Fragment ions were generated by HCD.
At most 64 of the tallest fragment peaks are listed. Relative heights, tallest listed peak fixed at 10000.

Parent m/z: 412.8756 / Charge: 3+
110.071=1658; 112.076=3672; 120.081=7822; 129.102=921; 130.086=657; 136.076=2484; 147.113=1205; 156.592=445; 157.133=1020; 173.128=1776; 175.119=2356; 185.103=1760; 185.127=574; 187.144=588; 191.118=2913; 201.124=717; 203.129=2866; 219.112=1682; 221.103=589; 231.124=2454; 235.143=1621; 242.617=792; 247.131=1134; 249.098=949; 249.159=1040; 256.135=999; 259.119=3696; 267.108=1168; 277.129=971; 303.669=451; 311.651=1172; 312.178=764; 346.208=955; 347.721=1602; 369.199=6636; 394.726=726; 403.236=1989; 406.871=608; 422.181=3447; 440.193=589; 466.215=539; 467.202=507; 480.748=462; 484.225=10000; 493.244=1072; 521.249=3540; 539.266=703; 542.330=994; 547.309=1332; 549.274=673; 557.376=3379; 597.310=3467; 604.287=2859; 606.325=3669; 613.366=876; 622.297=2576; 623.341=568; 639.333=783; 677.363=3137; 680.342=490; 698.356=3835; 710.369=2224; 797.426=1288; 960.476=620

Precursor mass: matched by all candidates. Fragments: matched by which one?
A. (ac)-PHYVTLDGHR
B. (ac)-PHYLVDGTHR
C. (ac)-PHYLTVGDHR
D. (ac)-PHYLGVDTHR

The answer is A. b and y ions matched: 15 for A, 9 for B, 11 for C and 9 for D.

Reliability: 0.99
Identified fragments: y4 484.225, y3 369.199, y6 698.356, b2-H2O 259.119, a1 112.076, b4-H2O 521.249, y5 597.310, b3-H2O 422.181, b5-H2O 622.297, immonium Y 136.076, y1 175.119, internal-VT-CO 173.128, y3^2+ 185.103, immonium H 110.071, y7 797.426, b5-H2O^2+ 311.651, b2 277.129, y4^2+ 242.617, y2 312.178, internal-VT 201.124, b4 539.266, y9^2+ 549.274, p-H2O^3+ 406.871, b3 440.193, y4-H2O 466.215, y4-NH3 467.202, y6-H2O 680.342, y8^2+ 480.748, y2^2+ 156.592